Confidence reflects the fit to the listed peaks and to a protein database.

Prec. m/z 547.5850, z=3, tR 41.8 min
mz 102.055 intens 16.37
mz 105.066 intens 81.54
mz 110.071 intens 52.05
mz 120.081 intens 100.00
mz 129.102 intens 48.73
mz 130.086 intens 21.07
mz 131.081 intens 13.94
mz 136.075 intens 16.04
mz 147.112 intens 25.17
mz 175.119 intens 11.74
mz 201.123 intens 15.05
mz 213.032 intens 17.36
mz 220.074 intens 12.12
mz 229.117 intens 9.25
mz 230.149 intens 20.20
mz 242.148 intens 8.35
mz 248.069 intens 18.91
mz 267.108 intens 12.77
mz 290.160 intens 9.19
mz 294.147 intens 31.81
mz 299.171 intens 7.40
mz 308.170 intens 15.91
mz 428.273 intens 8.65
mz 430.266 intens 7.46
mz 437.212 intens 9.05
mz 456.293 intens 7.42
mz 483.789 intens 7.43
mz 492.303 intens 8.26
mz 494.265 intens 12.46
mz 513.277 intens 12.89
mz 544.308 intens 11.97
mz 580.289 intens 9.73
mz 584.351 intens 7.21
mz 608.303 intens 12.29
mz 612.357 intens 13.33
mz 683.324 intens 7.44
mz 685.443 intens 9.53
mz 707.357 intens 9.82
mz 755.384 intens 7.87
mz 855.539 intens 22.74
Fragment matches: 147.112 [y1+] | 294.147 [y2+] | 494.265 [y4+] | 608.303 [y5+] | 248.069 [b2+] | 129.102 [y1-H2O+] | 130.086 [y1-NH3+] | 230.149 [y2-CH4SO+] | 430.266 [y4-CH4SO+] | 544.308 [y5-CH4SO+] | 220.074 [a2+] | 308.170 [GIH internal] | 437.212 [GIHE internal] | 102.055 [immonium E] | 110.071 [immonium H] | 120.081 [immonium F]
Possible sequences:
1. SC(cam)GIHETTFNSIM(ox)K 90%
Modified residues: carbamidomethylation on C2 and oxidation on M13 | Chemical formula: C68H109N19O24S2 | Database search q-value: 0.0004 | Neutral mass: 1639.733 Da

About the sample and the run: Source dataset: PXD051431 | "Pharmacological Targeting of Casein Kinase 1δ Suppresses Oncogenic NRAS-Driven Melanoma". The specimen is from Homo sapiens. The study asks how oncogenic NRAS Q61 mutants are stabilised in melanoma and identifies CK1δ and the deubiquitinase USP46 as regulators. Tandem affinity purification coupled to mass spectrometry was used to find interactors of FLAG-S-tagged NRAS Q61R and USP46, compared with an empty vector control, in melanoma cells. Experimental condition: material: cells; treatment: bait: FLAG-S-USP46; extract: tandem affinity purification (anti-FLAG then S-protein). Protease used: trypsin. Instrument = Q Exactive; fragmentation = HCD.